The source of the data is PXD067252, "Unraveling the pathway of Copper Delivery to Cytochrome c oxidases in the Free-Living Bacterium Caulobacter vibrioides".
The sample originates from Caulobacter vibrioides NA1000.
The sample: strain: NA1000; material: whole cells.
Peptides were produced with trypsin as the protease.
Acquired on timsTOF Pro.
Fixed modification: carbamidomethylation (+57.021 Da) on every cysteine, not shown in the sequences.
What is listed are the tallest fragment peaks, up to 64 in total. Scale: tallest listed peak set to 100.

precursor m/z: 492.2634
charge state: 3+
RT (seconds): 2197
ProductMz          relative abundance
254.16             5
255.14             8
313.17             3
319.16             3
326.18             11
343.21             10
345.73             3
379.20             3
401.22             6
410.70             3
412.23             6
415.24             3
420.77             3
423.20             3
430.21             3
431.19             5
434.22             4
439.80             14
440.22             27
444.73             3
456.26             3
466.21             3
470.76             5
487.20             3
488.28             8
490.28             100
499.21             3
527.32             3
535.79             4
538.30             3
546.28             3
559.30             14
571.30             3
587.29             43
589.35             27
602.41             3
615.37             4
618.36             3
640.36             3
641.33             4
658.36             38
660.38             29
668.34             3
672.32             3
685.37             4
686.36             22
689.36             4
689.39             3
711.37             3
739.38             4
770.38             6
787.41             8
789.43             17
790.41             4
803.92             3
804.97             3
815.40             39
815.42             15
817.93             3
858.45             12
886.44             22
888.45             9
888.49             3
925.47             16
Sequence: RPGEFVEAVFAPR 99%
Mods: none
Calculated mass: 1473.7728 Da
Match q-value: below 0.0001
From protein: Xanthine dehydrogenase small subunit (CCNA_02702, A0A0H3CB95)
Position in protein: 347-359
Organism: Caulobacter vibrioides
Annotation: b2 = 254.16 | y3-NH3 = 326.18 | y3 = 343.21 | a4 = 412.23 | b4-NH3 = 423.20 | internal-PGEF = 431.19 | b4 = 440.22 | y4 = 490.28 | a5 = 559.30 | b5 = 587.29 | y5 = 589.35 | a6 = 658.36 | y6 = 660.38 | b6-H2O = 668.34 | b6 = 686.36 | a7 = 787.41 | y7 = 789.43 | b7 = 815.40 | a8 = 858.45 | b8 = 886.44 | y8 = 888.49